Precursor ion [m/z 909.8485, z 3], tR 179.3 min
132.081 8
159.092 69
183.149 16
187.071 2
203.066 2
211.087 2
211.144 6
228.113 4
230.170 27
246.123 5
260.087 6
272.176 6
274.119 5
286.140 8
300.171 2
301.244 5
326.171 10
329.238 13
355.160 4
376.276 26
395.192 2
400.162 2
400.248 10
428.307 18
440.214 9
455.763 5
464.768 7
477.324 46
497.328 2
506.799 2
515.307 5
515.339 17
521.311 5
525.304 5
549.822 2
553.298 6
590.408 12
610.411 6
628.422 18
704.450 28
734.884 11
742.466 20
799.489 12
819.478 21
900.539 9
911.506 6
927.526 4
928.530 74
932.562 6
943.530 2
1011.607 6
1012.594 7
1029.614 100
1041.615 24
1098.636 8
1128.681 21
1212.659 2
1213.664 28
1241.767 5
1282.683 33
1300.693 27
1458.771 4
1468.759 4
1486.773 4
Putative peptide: [TMT6plex]-VVSLNGELGDSWIVPLDNLTK[TMT6plex], near certain, 99%
Formula: C118[13C]8H205N27[15N]2O37 | Precursor error: -0.9 ppm | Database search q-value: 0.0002 | Species: Homo sapiens | Residues whose order the peaks leave open: none
What each peak is: 159.092 (immonium W), 183.149 (PL-CO internal), 187.071 (GE internal), 203.066 (DS internal), 211.144 (PL internal), 230.170 (intact tag), 246.123 (SW-CO internal), 260.087 (GDS internal), 272.176 (WI-CO internal), 274.119 (SW internal), 286.140 (LGD internal), 300.171 (WI internal), 301.244 (a1+), 326.171 (PLD internal), 329.238 (b1+), 376.276 (y1+), 428.307 (b2+), 440.214 (PLDN internal), 477.324 (y2+), 497.328 (b3-H2O+), 506.799 (y7-NH3++), 515.307 (y7++), 515.339 (b3+), 553.298 (PLDNL internal), 590.408 (y3+), 610.411 (b4-H2O+), 628.422 (b4+), 704.450 (y4+), 742.466 (b5+), 799.489 (b6+), 819.478 (y5+), 900.539 (a7+), 911.506 (b7-NH3+), 928.530 (b7+), 932.562 (y6+), 1011.607 (y7-H2O+), 1012.594 (y7-NH3+), 1029.614 (y7+), 1041.615 (b8+), 1098.636 (b9+), 1128.681 (y8+), 1213.664 (b10+), 1241.767 (y9+), 1282.683 (b11-H2O+), 1300.693 (b11+), 1458.771 (a12+), 1468.759 (b12-H2O+), 1486.773 (b12+)

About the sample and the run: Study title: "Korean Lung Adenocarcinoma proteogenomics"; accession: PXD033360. Sample from Homo sapiens. Conditions of this sample: material: lung tissue; clinical group: never-smoker lung adenocarcinoma without EGFR or ALK alteration; extract: tryptic peptides, high-pH reversed-phase fraction, global proteome; fraction: 9. Proteins were subjected to digestion with trypsin. Fragment spectra were generated by HCD and measured on Q Exactive.